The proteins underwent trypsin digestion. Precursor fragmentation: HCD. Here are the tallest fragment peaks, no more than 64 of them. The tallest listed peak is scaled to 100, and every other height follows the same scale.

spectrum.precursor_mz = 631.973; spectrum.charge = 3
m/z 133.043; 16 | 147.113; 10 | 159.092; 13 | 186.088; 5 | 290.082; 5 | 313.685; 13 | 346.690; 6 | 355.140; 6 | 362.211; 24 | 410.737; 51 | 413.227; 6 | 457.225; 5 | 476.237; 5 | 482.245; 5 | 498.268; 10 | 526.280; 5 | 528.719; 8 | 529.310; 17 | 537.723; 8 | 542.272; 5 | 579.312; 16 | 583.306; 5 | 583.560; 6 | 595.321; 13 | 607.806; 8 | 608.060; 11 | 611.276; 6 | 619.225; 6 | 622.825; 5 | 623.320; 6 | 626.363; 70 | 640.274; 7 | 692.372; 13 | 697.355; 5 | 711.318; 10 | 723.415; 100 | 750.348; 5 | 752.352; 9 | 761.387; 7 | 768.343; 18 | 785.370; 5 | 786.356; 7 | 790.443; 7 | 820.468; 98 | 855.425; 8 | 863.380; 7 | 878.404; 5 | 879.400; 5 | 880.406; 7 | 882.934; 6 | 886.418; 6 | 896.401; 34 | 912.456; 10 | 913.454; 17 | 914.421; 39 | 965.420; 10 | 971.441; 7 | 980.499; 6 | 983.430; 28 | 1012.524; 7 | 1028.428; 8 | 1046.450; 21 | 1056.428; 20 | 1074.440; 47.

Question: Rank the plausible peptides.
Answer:
  EGWERAGQC[+57.0215]PPPPERK [confident, 99%]

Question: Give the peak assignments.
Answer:
imm. C(cam)	133.043
y1	147.113
imm. W	159.092
internal GQ	186.088
y5²⁺	313.685
b3-H2O	355.140
y6²⁺	362.211
y7²⁺	410.737
internal RAGQ	413.227
y8-NH3²⁺	482.245
b9-H2O²⁺	528.719
y4	529.310
b9²⁺	537.723
y5	626.363
b6-H2O	711.318
y6	723.415
y13²⁺	761.387
b7-H2O	768.343
b7	786.356
y7	820.468
y15²⁺	882.934
b8-H2O	896.401
y8	980.499
a9	1046.450
b9-H2O	1056.428
b9	1074.440

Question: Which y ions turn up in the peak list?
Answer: y1, y4, y5, y6, y7, y8, y13 and y15.

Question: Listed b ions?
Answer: b7 and b9.

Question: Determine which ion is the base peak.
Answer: The signal at m/z 723.415 corresponds to y6, namely the last 6 residues (PPPERK), charge 1+.

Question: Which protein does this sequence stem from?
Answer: Structure-specific endonuclease subunit SLX4 (SLX4, Q8IY92), residues 511 to 526.